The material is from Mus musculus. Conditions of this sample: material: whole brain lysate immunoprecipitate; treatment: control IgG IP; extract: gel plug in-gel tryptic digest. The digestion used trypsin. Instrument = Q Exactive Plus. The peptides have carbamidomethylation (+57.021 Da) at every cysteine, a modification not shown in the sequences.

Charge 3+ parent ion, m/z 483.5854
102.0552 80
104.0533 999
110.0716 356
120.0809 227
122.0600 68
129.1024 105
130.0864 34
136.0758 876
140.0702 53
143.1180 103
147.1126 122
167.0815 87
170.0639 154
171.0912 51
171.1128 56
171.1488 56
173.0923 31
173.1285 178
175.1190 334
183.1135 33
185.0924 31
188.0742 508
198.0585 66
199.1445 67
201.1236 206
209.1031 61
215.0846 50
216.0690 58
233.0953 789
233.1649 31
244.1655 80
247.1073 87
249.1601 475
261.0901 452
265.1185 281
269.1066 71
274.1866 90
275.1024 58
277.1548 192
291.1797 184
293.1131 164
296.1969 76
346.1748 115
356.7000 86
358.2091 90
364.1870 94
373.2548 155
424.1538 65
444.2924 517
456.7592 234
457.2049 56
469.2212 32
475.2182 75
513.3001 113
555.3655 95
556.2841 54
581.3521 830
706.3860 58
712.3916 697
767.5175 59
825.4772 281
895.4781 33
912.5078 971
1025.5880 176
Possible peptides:
  MEYLSLMHAVVR (confident)
Modifications: none | Elemental formula: C64H105N17O17S2 | Calculated monoisotopic mass: 1447.7316 Da | Share of listed intensity explained: 81% | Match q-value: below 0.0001 | Protein match: NCK-interacting protein with SH3 domain (Nckipsd, Q9ESJ4) | Order not shown by the fragments: M1-E2
Identified fragments: 102.0552 [imm E]; 104.0533 [imm M]; 110.0716 [imm H]; 136.0758 [imm Y]; 143.1180 [internal AV-CO]; 171.1128 [internal AV]; 171.1488 [internal VV-CO]; 173.1285 [internal LS-CO]; 175.1190 [y1]; 183.1135 [internal LS-H2O]; 199.1445 [internal VV]; 201.1236 [internal LS]; 209.1031 [internal HA]; 233.0953 [a2]; 249.1601 [internal YL-CO]; 261.0901 [b2]; 265.1185 [internal EY-CO]; 269.1066 [internal MH]; 274.1866 [y2]; 275.1024 [internal EY-H2O]; 277.1548 [internal YL]; 291.1797 [y5(2+)]; 293.1131 [internal EY]; 346.1748 [internal YLS-H2O]; 356.7000 [y6(2+)]; 364.1870 [internal YLS]; 373.2548 [y3]; 424.1538 [b3]; 444.2924 [y4]; 456.7592 [y8(2+)]; 469.2212 [internal SLMH]; 513.3001 [y9(2+)]; 581.3521 [y5]; 712.3916 [y6]; 825.4772 [y7]; 895.4781 [y8-NH3]; 912.5078 [y8]; 1025.5880 [y9]